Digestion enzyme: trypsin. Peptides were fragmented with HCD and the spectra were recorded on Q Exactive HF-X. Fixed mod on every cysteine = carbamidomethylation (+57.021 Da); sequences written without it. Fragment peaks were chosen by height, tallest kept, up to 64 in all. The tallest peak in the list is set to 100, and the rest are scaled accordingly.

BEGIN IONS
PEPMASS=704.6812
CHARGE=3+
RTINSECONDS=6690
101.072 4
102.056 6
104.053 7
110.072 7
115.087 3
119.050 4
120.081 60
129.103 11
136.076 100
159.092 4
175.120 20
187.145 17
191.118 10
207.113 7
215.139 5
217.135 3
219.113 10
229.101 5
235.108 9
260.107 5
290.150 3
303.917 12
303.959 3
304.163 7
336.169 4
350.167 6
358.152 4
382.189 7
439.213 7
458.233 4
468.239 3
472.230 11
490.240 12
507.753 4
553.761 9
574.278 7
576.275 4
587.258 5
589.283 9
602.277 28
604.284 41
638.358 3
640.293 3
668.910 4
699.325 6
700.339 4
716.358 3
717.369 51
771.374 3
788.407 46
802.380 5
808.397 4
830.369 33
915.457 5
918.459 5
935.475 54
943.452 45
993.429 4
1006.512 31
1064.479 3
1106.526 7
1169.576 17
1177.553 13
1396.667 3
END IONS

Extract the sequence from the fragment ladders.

The 3+ precursor at m/z 704.6812 corresponds to a neutral mass of 2111.022 Da.

y series | from C-terminus | start H2O + H+ (19.018):
y1 175.120: +156.102 = R
y2 304.163: +129.043 = E
y3 490.240: +186.077 = W
y4 604.284: +114.044 = N
y5 717.369: +113.085 = L/I
y6 788.407: +71.038 = A
y7 935.475: +147.068 = F
y8 1006.512: +71.037 = A
y9 1169.576: +163.064 = Y
From the last y ion up to MH+: 942.45 = unidentified residues

The b series goes from the N-terminus, and its starting value is a proton (1.007):
b 382.189: +381.182 = unidentified residues
b 439.213: +57.024 = G
b 602.277: +163.064 = Y
b 699.325: +97.048 = P
b 830.369: +131.044 = M
b 943.452: +113.083 = L/I
b 1106.526: +163.074 = Y
b 1177.553: +71.027 = A

What the steps support is (381.182 Da)GYPMLYAFALNWER; they leave the rest open. L = Leu or Ile.

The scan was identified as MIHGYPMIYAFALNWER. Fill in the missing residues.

381.182 Da is MIH, whose residues add up to 381.183.
The whole peptide comes to 2111.012 Da, against 2111.022 measured.

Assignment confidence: 0.99
Peak labels: 175.120 -> y1 | 304.163 -> y2 | 490.240 -> y3 | 604.284 -> y4 | 717.369 -> y5 | 788.407 -> y6 | 935.475 -> y7 | 468.239 -> y7^2 | 1006.512 -> y8 | 1169.576 -> y9 | 382.189 -> b3 | 439.213 -> b4 | 602.277 -> b5 | 699.325 -> b6 | 350.167 -> b6^2 | 830.369 -> b7 | 943.452 -> b8 | 472.230 -> b8^2 | 1106.526 -> b9 | 553.761 -> b9^2 | 1177.553 -> b10 | 589.283 -> b10^2 | 587.258 -> y4-NH3 | 700.339 -> y5-NH3 | 771.374 -> y6-NH3 | 1396.667 -> y11-NH3 | 217.135 -> a2 | 574.278 -> a5 | 802.380 -> a7 | 915.457 -> a8 | 191.118 -> internal-AF-CO | 207.113 -> internal-YA-CO | 219.113 -> internal-AF | 229.101 -> internal-PM | 235.108 -> internal-YA | 290.150 -> internal-AFA | 358.152 -> internal-HGY | 102.056 -> immonium E | 104.053 -> immonium M | 110.072 -> immonium H | 120.081 -> immonium F | 136.076 -> immonium Y | 159.092 -> immonium W